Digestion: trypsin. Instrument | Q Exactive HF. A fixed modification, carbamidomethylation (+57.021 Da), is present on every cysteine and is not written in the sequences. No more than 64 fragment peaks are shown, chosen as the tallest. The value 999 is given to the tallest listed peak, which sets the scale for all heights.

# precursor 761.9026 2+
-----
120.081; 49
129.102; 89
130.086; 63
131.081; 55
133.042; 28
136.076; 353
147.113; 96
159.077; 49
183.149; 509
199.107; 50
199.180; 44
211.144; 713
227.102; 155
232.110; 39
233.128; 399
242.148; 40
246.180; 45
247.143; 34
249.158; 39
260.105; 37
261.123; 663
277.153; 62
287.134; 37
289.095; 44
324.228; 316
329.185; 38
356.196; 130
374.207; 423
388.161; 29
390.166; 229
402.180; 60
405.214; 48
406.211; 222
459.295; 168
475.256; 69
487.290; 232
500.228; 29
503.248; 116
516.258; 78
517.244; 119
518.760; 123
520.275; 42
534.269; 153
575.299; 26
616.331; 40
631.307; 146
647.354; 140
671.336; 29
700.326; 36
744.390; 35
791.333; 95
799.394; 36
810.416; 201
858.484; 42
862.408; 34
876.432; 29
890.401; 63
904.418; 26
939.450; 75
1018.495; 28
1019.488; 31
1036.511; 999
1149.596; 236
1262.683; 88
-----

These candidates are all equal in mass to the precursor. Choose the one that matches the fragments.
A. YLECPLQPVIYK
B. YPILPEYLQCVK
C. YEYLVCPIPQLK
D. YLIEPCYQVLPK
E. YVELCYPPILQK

YPILPEYLQCVK, candidate B.

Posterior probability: 0.99
Peak labels: y8 (1036.511) | int(PI) (211.144) | b2 (261.123) | int(PI-CO) (183.149) | b3 (374.207) | a2 (233.128) | imm Y (136.076) | int(PIL) (324.228) | y9 (1149.596) | b4 (487.290) | int(PEY) (390.166) | y3 (406.211) | y6 (810.416) | a4 (459.295) | int(PE) (227.102) | y4 (534.269) | int(PEYLQ) (631.307) | y5 (647.354) | b3-H2O (356.196) | y8^2 (518.760) | y4-NH3 (517.244) | int(LPEY) (503.248) | y1 (147.113) | int(PEYLQC) (791.333) | y1-H2O (129.102) | y10 (1262.683) | y4-H2O (516.258) | y7 (939.450) | y1-NH3 (130.086) | int(YL) (277.153) | int(LQC) (402.180) | int(PE-CO) (199.107) | int(YLQ) (405.214) | y2 (246.180) | int(QC) (289.095) | int(LQ) (242.148) | int(CV-CO) (232.110) | int(YL-CO) (249.158) | int(CV) (260.105) | y8-NH3 (1019.488) | imm C(cam) (133.042) | y8-H2O (1018.495) | y9^2 (575.299)